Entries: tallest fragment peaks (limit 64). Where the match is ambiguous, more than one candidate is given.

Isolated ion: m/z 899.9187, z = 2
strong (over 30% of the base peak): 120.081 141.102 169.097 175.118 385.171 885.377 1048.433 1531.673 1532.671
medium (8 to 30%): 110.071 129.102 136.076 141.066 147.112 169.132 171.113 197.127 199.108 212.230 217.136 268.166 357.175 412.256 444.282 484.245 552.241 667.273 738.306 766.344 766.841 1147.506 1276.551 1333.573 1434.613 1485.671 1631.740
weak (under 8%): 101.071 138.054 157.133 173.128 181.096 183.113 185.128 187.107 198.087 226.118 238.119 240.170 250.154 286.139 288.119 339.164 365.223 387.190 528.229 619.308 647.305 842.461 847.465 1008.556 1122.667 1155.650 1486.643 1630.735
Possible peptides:
#1 APVPTGEVYFADS(+27.99)FDR (prob. 0.85)
#2 other (prob. 0.15)
Modified residues: formylation on S13 | Formula: C82H115N19O27 | Calculated mass: 1797.8210 Da | Mass error: +1.0 ppm | Intensity explained: 77% | Bond coverage: 12 of 15 | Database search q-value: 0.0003 | Species: Mus musculus | Residues the ladder does not order: A1-P2, S13-D15
Matched peaks: [(175.118, "y1"), (552.241, "y4"), (667.273, "y5"), (738.306, "y6"), (885.377, "y7"), (1048.433, "y8"), (1147.506, "y9"), (1276.551, "y10"), (1333.573, "y11"), (1434.613, "y12"), (1531.673, "y13"), (766.344, "y13++"), (1630.735, "y14"), (169.097, "b2"), (268.166, "b3"), (365.223, "b4"), (250.154, "b3-H2O"), (141.102, "a2"), (240.170, "a3"), (169.132, "int(PV-CO)"), (171.113, "int(PT-CO)"), (181.096, "int(PT-H2O)"), (197.127, "int(PV)"), (199.108, "int(PT)"), (286.139, "int(GEV)"), (288.119, "int(TGE)"), (385.171, "int(PTGE)"), (387.190, "int(TGEV)"), (484.245, "int(PTGEV)"), (647.305, "int(PTGEVY)"), (120.081, "F immonium"), (136.076, "Y immonium"), (766.841, "y13++ M+1"), (1532.671, "y13 M+1")]

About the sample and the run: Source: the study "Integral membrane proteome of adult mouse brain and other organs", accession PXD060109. The sample was sourced from Mus musculus. Sample conditions: genotype: wild type; material: spleen; extract: integral membrane fraction (carbonate-extracted); time: adult. The digestion used trypsin.